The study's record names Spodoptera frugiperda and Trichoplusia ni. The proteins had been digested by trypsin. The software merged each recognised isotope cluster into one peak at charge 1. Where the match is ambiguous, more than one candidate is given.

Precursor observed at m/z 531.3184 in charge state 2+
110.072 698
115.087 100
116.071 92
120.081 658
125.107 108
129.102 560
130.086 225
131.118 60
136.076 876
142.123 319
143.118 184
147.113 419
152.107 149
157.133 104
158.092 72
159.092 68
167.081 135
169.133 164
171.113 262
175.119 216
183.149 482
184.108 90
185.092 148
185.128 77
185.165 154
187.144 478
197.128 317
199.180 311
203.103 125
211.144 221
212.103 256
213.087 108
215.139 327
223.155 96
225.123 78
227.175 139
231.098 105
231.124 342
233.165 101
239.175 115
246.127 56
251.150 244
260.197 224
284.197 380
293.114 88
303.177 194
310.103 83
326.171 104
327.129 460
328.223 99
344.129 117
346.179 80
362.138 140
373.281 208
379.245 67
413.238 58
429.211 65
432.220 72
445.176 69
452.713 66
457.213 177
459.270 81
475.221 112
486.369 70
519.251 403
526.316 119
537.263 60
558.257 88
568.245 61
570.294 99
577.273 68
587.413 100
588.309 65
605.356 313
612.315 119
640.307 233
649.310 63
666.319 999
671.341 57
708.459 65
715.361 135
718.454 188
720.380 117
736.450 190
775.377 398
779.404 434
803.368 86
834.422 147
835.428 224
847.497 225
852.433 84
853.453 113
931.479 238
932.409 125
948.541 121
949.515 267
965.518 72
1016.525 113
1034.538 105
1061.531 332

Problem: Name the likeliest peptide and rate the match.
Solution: LTEMTILIK
Conf.: high

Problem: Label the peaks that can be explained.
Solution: y1-H2O at 129.102, y1-NH3 at 130.086, y1 at 147.113, a2 at 187.144, b2-H2O at 197.128, b2 at 215.139, y2 at 260.197, b3-H2O at 326.171, y3 at 373.281, b4-H2O at 457.213, b4 at 475.221, y4 at 486.369, b5-H2O at 558.257, y5 at 587.413, b6-H2O at 671.341, y6 at 718.454, y7 at 847.497, y8 at 948.541

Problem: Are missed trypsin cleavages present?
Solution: No.